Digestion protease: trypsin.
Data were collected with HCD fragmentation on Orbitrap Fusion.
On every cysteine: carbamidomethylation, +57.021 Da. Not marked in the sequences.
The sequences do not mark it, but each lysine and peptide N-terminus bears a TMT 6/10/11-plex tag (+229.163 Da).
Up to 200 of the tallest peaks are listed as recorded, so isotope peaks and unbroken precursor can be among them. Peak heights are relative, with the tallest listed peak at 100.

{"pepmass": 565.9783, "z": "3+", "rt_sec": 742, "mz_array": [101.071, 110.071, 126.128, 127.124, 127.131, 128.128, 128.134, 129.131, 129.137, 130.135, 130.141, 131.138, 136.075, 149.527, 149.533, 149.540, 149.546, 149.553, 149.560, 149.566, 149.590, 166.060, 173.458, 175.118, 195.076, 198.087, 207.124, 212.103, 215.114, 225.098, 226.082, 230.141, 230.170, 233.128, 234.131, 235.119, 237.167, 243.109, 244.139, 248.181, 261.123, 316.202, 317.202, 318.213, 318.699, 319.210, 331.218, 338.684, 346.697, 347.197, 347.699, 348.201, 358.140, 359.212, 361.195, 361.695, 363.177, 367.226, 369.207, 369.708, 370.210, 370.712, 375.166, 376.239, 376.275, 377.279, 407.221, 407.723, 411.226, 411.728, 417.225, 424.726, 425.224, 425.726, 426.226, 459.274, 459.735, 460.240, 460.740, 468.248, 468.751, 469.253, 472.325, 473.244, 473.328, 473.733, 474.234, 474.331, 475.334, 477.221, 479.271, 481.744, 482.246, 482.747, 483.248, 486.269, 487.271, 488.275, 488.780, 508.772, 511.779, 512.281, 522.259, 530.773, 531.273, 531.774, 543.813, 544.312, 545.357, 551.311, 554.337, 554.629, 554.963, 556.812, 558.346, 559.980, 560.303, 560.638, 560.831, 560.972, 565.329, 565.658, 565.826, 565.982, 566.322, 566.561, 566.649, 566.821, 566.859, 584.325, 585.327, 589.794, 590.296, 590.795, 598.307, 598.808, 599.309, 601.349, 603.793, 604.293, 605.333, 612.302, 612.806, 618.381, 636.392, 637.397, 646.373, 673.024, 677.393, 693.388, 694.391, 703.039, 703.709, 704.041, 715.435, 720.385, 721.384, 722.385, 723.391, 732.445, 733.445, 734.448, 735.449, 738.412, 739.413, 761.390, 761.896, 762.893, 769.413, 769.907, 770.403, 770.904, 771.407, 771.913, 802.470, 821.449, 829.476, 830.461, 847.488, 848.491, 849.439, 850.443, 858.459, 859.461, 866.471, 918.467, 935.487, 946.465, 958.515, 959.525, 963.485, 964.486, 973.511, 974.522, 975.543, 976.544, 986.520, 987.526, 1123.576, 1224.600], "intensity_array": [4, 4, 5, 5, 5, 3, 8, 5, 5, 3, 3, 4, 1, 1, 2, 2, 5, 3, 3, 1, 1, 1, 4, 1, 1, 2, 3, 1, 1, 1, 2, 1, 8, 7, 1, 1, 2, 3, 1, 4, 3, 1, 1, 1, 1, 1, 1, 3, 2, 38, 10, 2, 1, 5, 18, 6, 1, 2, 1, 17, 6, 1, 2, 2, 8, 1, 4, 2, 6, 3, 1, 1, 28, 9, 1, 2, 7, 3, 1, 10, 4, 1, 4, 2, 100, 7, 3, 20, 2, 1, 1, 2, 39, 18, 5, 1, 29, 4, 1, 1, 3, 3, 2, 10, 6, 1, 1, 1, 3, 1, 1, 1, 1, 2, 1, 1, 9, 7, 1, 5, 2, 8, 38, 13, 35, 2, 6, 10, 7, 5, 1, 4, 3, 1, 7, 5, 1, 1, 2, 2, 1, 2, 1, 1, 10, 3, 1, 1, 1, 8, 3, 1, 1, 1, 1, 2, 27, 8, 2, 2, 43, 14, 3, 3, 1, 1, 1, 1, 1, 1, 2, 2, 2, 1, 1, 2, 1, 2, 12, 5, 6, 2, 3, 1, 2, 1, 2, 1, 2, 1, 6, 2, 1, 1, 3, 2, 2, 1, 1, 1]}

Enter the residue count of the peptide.
Residue count: 10.

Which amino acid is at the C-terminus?
Residue: lysine (K).

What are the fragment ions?
376.275 (y1+) | 473.328 (y2+) | 237.167 (y2++) | 636.392 (y3+) | 318.699 (y3++) | 733.445 (y4+) | 367.226 (y4++) | 847.488 (y5+) | 975.543 (y6+) | 556.812 (y7++) | 605.333 (y8++) | 359.212 (b1+) | 487.271 (b2+) | 584.325 (b3+) | 721.384 (b4+) | 361.195 (b4++) | 849.439 (b5+) | 425.224 (b5++) | 963.485 (b6+) | 482.246 (b6++) | 530.773 (b7++) | 612.302 (b8++) | 618.381 (y3-H2O+) | 715.435 (y4-H2O+) | 830.461 (y5-NH3+) | 958.515 (y6-NH3+) | 946.465 (b6-NH3+) | 473.244 (b6-H2O++) | 473.733 (b6-NH3++) | 522.259 (b7-NH3++) | 603.793 (b8-NH3++) | 331.218 (a1+) | 459.274 (a2+) | 693.388 (a4+) | 821.449 (a5+) | 935.487 (a6+) | 559.980 (precursor-H2O+++) | 560.303 (precursor-NH3+++) | 565.982 (precursor+++) | 207.124 (PH-CO internal) | 212.103 (NP internal) | 215.114 (QN-CO internal) | 233.128 (PY-CO internal) | 235.119 (PH internal) | 243.109 (QN internal) | 261.123 (PY internal) | 363.177 (QPH internal) | 375.166 (NPY internal) | 477.221 (PHQN internal) | 101.071 (Q immonium) | 110.071 (H immonium) | 136.075 (Y immonium) | 230.170 (cleaved tag) | 126.128 (reporter ion) | 127.124 (reporter ion) | 127.131 (reporter ion) | 128.128 (reporter ion) | 128.134 (reporter ion) | 129.131 (reporter ion) | 129.137 (reporter ion) | 130.135 (reporter ion) | 130.141 (reporter ion) | 131.138 (reporter ion) | 234.131 (PY-CO internal 13C) | 361.695 (b4++ 13C) | 377.279 (y1+ 13C) | 425.726 (b5++ 13C) | 426.226 (b5++ 13C2) | 474.234 (b6-NH3++ 13C) | 474.331 (y2+ 13C) | 475.334 (y2+ 13C2) | 482.747 (b6++ 13C) | 483.248 (b6++ 13C2) | 488.275 (b2+ 13C) | 531.273 (b7++ 13C) | 531.774 (b7++ 13C2) | 560.638 (precursor-NH3+++ 13C) | 560.972 (precursor-NH3+++ 13C2) | 585.327 (b3+ 13C) | 604.293 (b8-NH3++ 13C) | 612.806 (b8++ 13C) | 637.397 (y3+ 13C) | 694.391 (a4+ 13C) | 722.385 (b4+ 13C) | 723.391 (b4+ 13C2) | 734.448 (y4+ 13C) | 735.449 (y4+ 13C2) | 848.491 (y5+ 13C) | 850.443 (b5+ 13C) | 959.525 (y6-NH3+ 13C) | 964.486 (b6+ 13C) | 976.544 (y6+ 13C)

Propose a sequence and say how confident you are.
1. EQPHQNPYPK (0.99)

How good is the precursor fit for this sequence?
Against the calculated m/z of 565.9788, the error is -0.9 ppm.

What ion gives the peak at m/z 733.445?
The peak at m/z 733.445 belongs to y4+, i.e. the last 4 residues (PYPK), charge 1+.